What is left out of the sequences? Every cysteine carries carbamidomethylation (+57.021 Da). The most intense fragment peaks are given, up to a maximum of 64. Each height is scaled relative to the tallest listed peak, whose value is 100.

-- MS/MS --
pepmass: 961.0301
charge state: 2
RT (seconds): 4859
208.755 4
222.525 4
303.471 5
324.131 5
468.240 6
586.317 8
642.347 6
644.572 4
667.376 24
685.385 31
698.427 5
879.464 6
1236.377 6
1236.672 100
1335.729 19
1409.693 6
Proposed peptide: AKEEKVPFIIFTASGGAR
Certainty: 0.60
Other possibilities: something else - 0.40
Measured neutral mass: 1920.046 Da
Assignments:
879.464	y9
1236.672	y12
1335.729	y13
586.317	b5
685.385	b6
667.376	b6-H2O

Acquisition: Source species: Bacillus atrophaeus ATCC 9372. Sample conditions: strain: ATCC 9372; material: spores; extract: SDS-PAGE single band, trypsin digest. Digestion of the proteins employed trypsin. Which instrument? Q Exactive HF.